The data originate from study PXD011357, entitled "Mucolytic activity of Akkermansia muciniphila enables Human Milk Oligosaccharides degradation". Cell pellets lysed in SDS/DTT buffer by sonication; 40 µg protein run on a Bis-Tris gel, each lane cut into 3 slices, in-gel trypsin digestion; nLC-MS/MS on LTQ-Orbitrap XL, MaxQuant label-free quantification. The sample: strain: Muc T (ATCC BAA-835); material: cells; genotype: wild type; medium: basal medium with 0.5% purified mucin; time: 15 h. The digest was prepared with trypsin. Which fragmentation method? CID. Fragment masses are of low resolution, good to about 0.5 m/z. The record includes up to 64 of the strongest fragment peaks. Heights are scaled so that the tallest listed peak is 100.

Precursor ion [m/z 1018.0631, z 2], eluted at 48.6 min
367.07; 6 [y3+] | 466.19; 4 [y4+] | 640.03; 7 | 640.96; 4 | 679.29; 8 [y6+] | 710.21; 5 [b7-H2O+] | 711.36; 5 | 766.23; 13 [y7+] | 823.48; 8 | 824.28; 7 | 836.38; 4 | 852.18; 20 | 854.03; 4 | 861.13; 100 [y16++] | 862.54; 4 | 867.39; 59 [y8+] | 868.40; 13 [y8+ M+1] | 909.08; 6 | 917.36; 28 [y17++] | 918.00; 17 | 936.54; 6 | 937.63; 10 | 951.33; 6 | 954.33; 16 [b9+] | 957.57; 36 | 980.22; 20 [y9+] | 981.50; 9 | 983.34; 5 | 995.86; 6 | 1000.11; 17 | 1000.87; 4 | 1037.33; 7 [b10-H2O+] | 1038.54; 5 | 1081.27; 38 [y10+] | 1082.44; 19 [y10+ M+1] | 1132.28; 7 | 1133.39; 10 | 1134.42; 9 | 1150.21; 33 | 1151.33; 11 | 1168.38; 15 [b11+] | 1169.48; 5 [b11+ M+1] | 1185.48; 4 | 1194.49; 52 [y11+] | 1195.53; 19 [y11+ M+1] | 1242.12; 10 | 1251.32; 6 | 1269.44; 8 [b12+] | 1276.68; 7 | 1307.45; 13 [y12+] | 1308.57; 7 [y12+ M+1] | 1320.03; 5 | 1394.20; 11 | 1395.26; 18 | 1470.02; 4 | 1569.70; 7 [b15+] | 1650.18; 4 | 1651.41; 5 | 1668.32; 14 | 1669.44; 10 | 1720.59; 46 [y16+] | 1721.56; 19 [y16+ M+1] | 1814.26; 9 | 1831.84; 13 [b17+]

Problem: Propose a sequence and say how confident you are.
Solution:
  NSLPTQSILTITSNVVYGK | 99%

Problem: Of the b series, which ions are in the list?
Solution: b9, b11, b12, b15 and b17.